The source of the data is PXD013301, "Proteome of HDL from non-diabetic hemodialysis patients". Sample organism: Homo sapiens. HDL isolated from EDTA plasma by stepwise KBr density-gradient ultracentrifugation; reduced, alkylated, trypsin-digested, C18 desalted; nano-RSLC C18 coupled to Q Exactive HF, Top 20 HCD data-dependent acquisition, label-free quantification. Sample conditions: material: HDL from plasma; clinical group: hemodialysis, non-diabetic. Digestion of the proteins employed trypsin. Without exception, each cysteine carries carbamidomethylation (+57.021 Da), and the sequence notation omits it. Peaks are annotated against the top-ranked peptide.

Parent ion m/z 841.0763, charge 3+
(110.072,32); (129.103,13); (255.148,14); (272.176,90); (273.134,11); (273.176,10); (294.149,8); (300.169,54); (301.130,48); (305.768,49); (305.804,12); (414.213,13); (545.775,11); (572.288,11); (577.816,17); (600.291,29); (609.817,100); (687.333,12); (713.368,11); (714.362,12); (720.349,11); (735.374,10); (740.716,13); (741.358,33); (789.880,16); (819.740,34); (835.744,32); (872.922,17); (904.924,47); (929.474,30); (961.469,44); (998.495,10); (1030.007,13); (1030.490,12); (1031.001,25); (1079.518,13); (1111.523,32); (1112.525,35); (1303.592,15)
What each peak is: y2 (294.15) | y10++ (609.82) | y14++ (789.88) | y16++ (904.92) | y17++ (961.47) | y18++ (1030.01) | y19++ (1111.52) | y19+++ (741.36) | b2 (300.17) | b4 (600.29) | b5 (713.37) | b11 (1303.59) | y1-H2O (129.10) | y10-CH4SO++ (577.82) | y16-CH4SO++ (872.92) | a2 (272.18) | p-CH4SO+++ (819.74) | internal-YH-CO (273.13) | internal-YH (301.13) | internal-IYH (414.21) | imm(H) (110.07)
Leading candidate: WIYHLTEGSTDLRTEGRPDM[Oxidation]K - probable, 90%
Calculated mass: 2520.2067 Da | Explained intensity: 68% | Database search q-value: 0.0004 | Source protein: Apolipoprotein M (APOM, O95445) | Species: Homo sapiens